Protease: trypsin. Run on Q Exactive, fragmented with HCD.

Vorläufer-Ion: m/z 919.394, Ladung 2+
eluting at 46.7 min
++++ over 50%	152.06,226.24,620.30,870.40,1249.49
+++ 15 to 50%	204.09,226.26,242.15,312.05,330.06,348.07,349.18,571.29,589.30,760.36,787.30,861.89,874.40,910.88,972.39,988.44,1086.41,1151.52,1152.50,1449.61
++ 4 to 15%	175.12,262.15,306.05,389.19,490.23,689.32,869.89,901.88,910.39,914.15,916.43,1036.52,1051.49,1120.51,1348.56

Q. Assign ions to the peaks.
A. y1+ +R = 175.12; y2+ +S = 262.15; y3+ +S = 349.18; y6+ +PSS = 620.30; y7+ +S(+79.97) = 787.30; y10+ +NNA = 1086.41; y11+ +Y = 1249.49; y12+ +V = 1348.56; y13+ +T = 1449.61; b3+ +GLA = 242.15; b4+ +M(+15.99) = 389.19; b5+ +T = 490.23; b6+ +V = 589.30; b10+ = 1051.49; y7-H3PO4+ = 689.32; y8-H3PO4+ = 760.36; y9-H3PO4+ = 874.40; y10-H3PO4+ = 988.44; y11-H3PO4+ = 1151.52; b6-H2O+ = 571.29; b11-H3PO4+ = 1120.51; p-H3PO4++ = 870.40; p-H2O++ = 910.39; p-NH3++ = 910.88

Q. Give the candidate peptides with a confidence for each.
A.
#1 GLAM(+15.99)TVYNNAS(+79.97)PSSSSR	almost certain, 98%